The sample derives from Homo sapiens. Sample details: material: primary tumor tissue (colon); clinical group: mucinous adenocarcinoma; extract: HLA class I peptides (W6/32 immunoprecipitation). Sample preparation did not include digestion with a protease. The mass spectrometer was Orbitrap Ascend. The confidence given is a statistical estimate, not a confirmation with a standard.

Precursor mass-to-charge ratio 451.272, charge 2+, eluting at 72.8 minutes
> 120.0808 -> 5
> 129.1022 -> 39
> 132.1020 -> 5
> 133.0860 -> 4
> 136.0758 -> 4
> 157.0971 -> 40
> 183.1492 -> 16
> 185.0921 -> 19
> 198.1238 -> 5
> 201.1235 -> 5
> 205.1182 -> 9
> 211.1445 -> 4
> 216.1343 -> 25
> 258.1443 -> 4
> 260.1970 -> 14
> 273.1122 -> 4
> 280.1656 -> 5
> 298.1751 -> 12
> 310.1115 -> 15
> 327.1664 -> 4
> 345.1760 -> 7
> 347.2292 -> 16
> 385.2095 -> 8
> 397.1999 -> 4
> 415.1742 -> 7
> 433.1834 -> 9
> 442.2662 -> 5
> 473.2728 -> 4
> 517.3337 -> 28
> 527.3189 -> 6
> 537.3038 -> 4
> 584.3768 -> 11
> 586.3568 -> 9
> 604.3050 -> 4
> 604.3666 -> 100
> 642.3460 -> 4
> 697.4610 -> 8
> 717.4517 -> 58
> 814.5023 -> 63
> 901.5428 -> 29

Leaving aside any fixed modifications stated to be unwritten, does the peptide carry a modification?
No reportable modification.

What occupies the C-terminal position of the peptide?
Residue: leucine or isoleucine (L/I).

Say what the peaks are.
y1 +L = 132.1020, y2 +K = 260.1970, y3 +S = 347.2292, y5 +GL = 517.3337, y6 +S = 604.3666, y7 +I = 717.4517, y8 +P = 814.5023, b2 +SP = 185.0921, b3 +I = 298.1751, b4 +S = 385.2095, b7 +GLS = 642.3460, y6-H2O = 586.3568, b3-H2O = 280.1656, b6-H2O = 537.3038, a2 = 157.0971, prec-H2O++ = 442.2662, int. PI-CO = 183.1492, int. SK-H2O = 198.1238, int. IS = 201.1235, int. PI = 211.1445, int. SK = 216.1343, int. ISG = 258.1443, int. SGLS = 345.1760

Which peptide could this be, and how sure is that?
SPISGLSKL, firm, 99%

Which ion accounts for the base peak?
m/z 604.3666 corresponds to y6, i.e. the last 6 residues (SGLSKL), charge 1+.